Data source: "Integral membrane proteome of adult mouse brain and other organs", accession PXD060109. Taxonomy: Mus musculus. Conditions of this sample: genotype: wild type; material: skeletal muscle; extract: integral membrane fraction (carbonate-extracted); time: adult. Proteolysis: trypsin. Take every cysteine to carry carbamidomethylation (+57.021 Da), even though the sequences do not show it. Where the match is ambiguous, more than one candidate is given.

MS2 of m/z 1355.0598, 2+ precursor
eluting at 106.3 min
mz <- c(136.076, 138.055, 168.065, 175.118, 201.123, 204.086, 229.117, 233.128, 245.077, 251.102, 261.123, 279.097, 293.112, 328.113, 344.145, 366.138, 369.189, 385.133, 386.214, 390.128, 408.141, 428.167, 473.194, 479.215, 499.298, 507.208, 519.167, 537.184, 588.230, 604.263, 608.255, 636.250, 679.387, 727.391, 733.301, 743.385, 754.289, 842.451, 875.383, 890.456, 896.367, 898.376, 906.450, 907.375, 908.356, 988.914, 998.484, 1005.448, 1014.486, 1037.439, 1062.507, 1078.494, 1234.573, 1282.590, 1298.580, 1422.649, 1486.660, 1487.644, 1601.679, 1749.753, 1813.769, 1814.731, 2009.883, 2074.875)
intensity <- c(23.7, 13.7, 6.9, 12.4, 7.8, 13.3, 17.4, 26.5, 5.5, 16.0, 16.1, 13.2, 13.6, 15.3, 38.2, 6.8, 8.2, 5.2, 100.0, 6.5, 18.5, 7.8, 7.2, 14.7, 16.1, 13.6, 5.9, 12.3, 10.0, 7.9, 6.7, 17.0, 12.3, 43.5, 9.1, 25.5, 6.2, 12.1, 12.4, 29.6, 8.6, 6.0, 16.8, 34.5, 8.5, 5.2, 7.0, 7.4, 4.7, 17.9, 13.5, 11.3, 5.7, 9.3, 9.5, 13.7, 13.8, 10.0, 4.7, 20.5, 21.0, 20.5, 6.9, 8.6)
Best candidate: VEDYEPYPDDGM[Oxidation]GYGDYPMLPNR (prob. 90%); or VEDYEPYPDDGMGYGDYPM[Oxidation]LPNR (prob. 5%)
The fragments leave the site open.
Mods: oxidation on M12
Molecular formula: C119H165N27O42S2
Calculated mass: 2708.1047 Da
Bond coverage: 15 of 22
Observed mass: 2708.105 Da
Order not shown by the fragments: V1-E2, P8-D9, G11-M12, G13-Y14, G15-D16, P18-M19, P21-N22
Fragment assignments (best match): y3 = 386.214, y6 = 727.391, b3 = 344.145, y16++ = 907.375, y7 = 890.456, PY-CO internal = 233.128, imm. Y = 136.076, y16 = 1813.769, y16-CH4SO = 1749.753, EDY internal = 408.141, y18++ = 1037.439, b2 = 229.117, b5 = 636.250, PY internal = 261.123, y4 = 499.298, DY-CO internal = 251.102, PDD internal = 328.113, a4 = 479.215, y13 = 1486.660, y13-CH4SO = 1422.649, YE internal = 293.112, b4 = 507.208, y9 = 1062.507, DY internal = 279.097, y1 = 175.118, y16-CH4SO++ = 875.383, EDYE internal = 537.184, PYPDD internal = 588.230, y11 = 1282.590, b6 = 733.301, b7 = 896.367, y3-NH3 = 369.189, a2 = 201.123, a5 = 608.255, EDY-H2O internal = 390.128, y16-H2O++ = 898.376, ED internal = 245.077, y17++ = 988.914, PDDG internal = 385.133, y14 = 1601.679